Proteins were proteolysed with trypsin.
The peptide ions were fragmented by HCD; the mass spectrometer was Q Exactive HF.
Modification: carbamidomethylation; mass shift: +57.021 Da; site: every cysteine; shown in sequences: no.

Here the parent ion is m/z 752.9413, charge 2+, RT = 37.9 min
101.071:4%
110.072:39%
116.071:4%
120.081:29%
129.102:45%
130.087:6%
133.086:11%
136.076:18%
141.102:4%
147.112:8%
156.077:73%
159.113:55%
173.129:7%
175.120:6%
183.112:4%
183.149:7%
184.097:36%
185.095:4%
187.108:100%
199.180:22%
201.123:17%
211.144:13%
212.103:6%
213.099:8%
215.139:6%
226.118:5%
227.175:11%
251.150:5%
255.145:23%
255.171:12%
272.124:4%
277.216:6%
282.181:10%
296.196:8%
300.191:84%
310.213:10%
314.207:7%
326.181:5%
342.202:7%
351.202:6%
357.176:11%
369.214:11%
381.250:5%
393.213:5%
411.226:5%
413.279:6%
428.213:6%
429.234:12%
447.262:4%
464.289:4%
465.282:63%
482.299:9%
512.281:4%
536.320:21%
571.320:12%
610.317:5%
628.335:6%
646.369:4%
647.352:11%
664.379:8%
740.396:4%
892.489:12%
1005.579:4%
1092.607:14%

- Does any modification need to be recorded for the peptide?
  Yes. What should be reported: succinylation on K7.

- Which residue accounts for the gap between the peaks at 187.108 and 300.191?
  Difference 113.083, in line with leucine or isoleucine (L/I) (residue mass 113.084).

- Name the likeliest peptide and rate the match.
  {"SVLISLK[Succinyl]QAPLVH": "99%"}

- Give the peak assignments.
  * 101.071 = imm Q
* 110.072 = imm H
* 156.077 = y1
* 159.113 = a2
* 173.129 = internal IS-CO
* 183.112 = internal IS-H2O
* 183.149 = internal PL-CO
* 187.108 = b2
* 199.180 = internal LI-CO
* 201.123 = internal IS
* 211.144 = internal PL
* 227.175 = internal LI
* 255.145 = y2
* 282.181 = b3-H2O
* 296.196 = internal LIS-H2O
* 300.191 = b3
* 310.213 = internal PLV
* 314.207 = internal LIS
* 342.202 = internal LK[Succinyl]
* 357.176 = internal K[Succinyl]Q
* 381.250 = internal APLV
* 411.226 = internal SLK[Succinyl]-H2O
* 413.279 = b4
* 428.213 = internal K[Succinyl]QA
* 429.234 = internal SLK[Succinyl]
* 465.282 = y4
* 482.299 = b5-H2O
* 536.320 = y5
* 647.352 = y6-NH3
* 664.379 = y6
* 892.489 = y7
* 1005.579 = y8
* 1092.607 = y9

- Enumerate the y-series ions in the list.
  y1, y2, y4, y5, y6, y7, y8 and y9.